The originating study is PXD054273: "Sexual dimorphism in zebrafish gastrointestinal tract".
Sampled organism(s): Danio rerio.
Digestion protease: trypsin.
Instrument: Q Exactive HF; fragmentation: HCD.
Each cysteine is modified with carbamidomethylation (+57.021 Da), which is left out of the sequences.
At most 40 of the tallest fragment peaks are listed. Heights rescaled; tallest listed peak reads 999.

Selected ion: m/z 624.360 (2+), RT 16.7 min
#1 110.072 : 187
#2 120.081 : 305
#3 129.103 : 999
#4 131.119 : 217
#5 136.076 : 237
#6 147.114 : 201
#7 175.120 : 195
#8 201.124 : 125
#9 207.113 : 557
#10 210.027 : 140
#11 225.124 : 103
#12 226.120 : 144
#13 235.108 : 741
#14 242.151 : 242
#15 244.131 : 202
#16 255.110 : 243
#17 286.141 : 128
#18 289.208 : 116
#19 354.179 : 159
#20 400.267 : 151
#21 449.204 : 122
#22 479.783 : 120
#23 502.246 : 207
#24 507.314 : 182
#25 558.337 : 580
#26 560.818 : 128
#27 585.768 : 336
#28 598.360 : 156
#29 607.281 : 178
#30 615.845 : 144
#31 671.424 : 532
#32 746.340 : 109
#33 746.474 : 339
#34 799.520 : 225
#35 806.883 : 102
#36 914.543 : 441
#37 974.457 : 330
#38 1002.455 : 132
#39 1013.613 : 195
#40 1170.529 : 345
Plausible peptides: {"SFVDKISARPK": "high, 99%"}
Modifications: none; Chemical formula: C56H94N16O16; Calculated monoisotopic mass: 1246.7034 Da; Measured neutral mass: 1246.705 Da; Order taken from the database: S1-F2, S7-A8, R9-P10
Peak labels: imm(F) 120.081 | y1-H2O+ 129.103 | y1+ 147.114 | internal IS 201.124 | a2+ 207.113 | b2+ 235.108 | internal DK 244.131 | y3+ 400.267 | b4+ 449.204 | y9++ 507.314 | y5+ 558.337 | prec-NH3++ 615.845 | y6+ 671.424 | y7+ 799.520 | y8+ 914.543 | y9+ 1013.613